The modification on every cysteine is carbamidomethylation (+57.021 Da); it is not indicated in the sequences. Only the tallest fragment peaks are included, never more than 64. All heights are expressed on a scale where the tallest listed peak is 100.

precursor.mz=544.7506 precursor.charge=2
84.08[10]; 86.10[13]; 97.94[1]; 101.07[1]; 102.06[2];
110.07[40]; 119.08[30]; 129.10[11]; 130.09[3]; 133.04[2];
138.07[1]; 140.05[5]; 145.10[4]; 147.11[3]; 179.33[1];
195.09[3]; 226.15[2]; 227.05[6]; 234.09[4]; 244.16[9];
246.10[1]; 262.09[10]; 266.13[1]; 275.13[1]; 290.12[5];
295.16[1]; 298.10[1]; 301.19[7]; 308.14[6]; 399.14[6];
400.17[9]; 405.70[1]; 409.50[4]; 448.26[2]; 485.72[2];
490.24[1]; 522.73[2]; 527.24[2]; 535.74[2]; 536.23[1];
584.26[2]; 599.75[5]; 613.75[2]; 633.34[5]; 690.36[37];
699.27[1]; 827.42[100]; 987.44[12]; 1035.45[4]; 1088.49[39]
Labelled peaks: 147.11 (y(1) +K) | 244.16 (y(2) +P) | 301.19 (y(3) +G) | 448.26 (y(4) +F) | 633.34 (y(6) +AN) | 690.36 (y(7) +G) | 827.42 (y(8) +H) | 987.44 (y(9) +C) | 262.09 (b(2) +TC) | 399.14 (b(3) +H) | 129.10 (y(1)-H2O) | 130.09 (y(1)-NH3) | 226.15 (y(2)-H2O) | 405.70 (y(8)-NH3^2+) | 485.72 (y(9)-NH3^2+) | 234.09 (a(2)) | 535.74 (precursor-H2O^2+) | 536.23 (precursor-NH3^2+) | 1088.49 (precursor) | 195.09 (int(HG)) | 266.13 (int(HGA)) | 298.10 (int(CH)) | 84.08 (imm(K-NH3)) | 110.07 (imm(H)) | 133.04 (imm(C(cam)))
Sequences that fit:
1. TCHGANFGPK | 0.99
Calculated mass: 1087.4869 Da | Mass error: -0.2 ppm | Intensity explained: 74% | Cleavages seen: 8 of 9 | Organism: Nematostella vectensis | Precursor neutral mass: 1087.487 Da

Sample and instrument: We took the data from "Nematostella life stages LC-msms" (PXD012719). Species sampled: Nematostella vectensis. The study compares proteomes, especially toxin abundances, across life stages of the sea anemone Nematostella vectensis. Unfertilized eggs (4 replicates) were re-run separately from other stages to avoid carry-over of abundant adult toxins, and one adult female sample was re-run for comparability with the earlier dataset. Protease: trypsin. Data were collected on Q Exactive. Processing: isotope clusters collapsed and converted to charge 1; other peaks left as measured.